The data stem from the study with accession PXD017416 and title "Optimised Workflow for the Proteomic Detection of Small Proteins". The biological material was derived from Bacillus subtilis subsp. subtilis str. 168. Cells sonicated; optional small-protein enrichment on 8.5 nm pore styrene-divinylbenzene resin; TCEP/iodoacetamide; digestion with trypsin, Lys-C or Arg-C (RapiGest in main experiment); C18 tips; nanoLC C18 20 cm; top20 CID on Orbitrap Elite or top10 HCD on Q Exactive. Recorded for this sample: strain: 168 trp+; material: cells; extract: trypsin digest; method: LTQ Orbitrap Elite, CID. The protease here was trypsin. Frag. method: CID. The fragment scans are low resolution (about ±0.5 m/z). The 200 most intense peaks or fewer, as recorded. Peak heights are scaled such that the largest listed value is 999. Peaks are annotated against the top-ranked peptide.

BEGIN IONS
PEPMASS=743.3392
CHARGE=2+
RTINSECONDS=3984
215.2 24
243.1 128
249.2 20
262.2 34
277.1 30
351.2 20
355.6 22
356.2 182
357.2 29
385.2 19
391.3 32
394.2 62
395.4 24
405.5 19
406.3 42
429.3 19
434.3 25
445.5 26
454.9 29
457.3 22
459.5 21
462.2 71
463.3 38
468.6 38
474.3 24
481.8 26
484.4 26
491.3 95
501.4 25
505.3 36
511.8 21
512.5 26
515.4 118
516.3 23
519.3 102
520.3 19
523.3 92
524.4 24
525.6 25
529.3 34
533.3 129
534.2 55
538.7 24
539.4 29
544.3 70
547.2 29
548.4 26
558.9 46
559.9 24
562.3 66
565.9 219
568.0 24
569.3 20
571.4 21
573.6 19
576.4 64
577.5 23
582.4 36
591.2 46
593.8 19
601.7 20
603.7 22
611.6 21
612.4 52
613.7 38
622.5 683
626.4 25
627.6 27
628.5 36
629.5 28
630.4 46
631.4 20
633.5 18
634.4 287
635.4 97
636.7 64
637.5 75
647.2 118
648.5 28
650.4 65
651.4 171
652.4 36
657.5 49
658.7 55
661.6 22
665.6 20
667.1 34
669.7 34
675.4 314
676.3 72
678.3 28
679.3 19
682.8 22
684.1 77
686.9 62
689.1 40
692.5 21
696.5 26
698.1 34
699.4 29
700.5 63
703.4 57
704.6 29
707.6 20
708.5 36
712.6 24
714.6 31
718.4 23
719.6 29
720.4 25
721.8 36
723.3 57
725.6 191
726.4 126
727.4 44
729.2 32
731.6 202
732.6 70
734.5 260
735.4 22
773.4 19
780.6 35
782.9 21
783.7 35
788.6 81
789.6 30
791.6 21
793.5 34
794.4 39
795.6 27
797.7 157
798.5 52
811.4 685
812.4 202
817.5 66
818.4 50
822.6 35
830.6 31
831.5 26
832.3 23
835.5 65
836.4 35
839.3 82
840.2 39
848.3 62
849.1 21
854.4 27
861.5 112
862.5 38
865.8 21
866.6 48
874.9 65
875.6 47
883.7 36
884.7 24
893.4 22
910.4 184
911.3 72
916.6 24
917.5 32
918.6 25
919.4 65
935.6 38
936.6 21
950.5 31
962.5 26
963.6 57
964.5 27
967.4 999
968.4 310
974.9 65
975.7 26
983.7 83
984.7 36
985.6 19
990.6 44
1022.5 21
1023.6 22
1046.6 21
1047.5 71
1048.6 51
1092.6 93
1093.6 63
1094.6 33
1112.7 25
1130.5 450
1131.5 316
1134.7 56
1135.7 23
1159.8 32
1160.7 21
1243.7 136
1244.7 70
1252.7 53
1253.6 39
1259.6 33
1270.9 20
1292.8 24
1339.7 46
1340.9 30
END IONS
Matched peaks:
394.2	y3 +C[Carbamidomethyl]SK
523.3	y4 +E
651.4	y5 +Q
811.4	y6 +C[Carbamidomethyl]
910.4	y7 +V
967.4	y8 +G
1130.5	y9 +Y
565.9	y9²⁺
1243.7	y10 +I
622.5	y10²⁺
243.1	b2 +LE
356.2	b3 +I
519.3	b4 +Y
576.4	b5 +G
675.4	b6 +V
963.6	b8 +C[Carbamidomethyl]Q
1092.6	b9 +E
1252.7	b10 +C[Carbamidomethyl]
1339.7	b11 +S
505.3	y4-H2O
634.4	y5-NH3
501.4	b4-H2O
215.2	a2
491.3	a4
734.5	p-H2O²⁺
357.2	b3+i
520.3	b4+i
524.4	y4+i
577.5	b5+i
635.4	y5-NH3+i
652.4	y5+i
676.3	b6+i
812.4	y6+i
911.3	y7+i
964.5	b8+i
968.4	y8+i
1093.6	b9+i
1131.5	y9+i
1244.7	y10+i
1253.6	b10+i
1340.9	b11+i
Putative peptide: LEIYGVC[Carbamidomethyl]QEC[Carbamidomethyl]SK - confident
Modified residues: carbamidomethylation on C7 and carbamidomethylation on C10
Formula: C62H100N16O22S2
Mass error: -0.1 ppm
Intensity explained: 52%
Bond coverage: 10 of 11
Residues the ladder does not order: L1-E2